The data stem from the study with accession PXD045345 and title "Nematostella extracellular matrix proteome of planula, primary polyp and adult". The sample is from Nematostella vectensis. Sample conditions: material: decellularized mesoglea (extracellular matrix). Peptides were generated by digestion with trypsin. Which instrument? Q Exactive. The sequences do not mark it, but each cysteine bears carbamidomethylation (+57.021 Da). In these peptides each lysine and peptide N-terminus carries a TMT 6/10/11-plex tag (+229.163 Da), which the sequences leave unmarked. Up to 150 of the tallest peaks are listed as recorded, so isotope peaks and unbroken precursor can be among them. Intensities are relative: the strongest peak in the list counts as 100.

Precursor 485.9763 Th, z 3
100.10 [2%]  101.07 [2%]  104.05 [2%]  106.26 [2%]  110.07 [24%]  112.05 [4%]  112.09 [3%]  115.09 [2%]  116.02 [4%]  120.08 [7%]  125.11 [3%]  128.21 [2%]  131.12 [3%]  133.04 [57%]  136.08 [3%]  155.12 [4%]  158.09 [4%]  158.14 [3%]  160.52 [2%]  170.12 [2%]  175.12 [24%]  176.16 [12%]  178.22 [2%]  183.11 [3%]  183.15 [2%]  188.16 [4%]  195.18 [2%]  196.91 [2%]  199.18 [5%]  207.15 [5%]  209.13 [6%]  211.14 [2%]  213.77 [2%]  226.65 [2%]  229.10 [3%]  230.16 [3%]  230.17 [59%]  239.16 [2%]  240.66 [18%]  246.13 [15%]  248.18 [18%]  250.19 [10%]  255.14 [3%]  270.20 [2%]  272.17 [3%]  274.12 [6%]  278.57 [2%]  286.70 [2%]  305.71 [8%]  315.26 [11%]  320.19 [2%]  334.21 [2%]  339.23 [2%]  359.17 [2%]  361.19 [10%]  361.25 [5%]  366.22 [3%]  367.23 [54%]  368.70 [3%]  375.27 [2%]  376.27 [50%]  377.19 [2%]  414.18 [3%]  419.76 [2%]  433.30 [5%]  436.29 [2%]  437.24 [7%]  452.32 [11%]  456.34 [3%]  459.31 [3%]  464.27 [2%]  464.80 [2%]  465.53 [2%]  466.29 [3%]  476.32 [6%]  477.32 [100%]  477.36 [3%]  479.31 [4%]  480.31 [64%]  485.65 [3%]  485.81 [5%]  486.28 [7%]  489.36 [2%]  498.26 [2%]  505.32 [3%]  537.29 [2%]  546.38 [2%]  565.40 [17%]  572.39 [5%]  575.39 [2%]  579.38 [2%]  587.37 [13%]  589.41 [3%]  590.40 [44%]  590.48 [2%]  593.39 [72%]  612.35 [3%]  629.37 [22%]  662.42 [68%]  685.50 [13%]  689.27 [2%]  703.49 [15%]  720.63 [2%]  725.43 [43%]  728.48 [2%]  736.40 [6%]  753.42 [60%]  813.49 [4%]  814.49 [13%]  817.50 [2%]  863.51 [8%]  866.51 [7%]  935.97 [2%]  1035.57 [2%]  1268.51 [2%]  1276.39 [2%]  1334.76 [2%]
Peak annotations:
| m/z | ion |
|---|---|
| 376.27 | y1 +K |
| 477.32 | y2 +T |
| 239.16 | y2^2 |
| 590.40 | y3 +L |
| 703.49 | y4 +L |
| 863.51 | y5 +C |
| 367.23 | b1 +H |
| 480.31 | b2 +L |
| 240.66 | b2^2 |
| 593.39 | b3 +L |
| 753.42 | b4 +C |
| 866.51 | b5 +L |
| 459.31 | y2-H2O |
| 230.16 | y2-H2O^2 |
| 572.39 | y3-H2O |
| 286.70 | y3-H2O^2 |
| 339.23 | a1 |
| 452.32 | a2 |
| 565.40 | a3 |
| 725.43 | a4 |
| 246.13 | internal LC-CO |
| 274.12 | internal LC |
| 110.07 | imm H |
| 133.04 | imm C(cam) |
| 230.17 | whole tag |
Proposed sequence: HLLCLLTK (confidence 0.99)
Molecular formula: C61[13C]8H120N14[15N]2O15S; Calculated mass: 1454.9049 Da; Precursor mass error: +1.5 ppm; Intensity explained: 62%; Cleavages seen: 7 of 7; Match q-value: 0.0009; Protein match: E3 ubiquitin-protein ligase UBR4 (NEMVEDRAFT_v1g183554, A7RYW5); Residues: 942-949; Taxon: Nematostella vectensis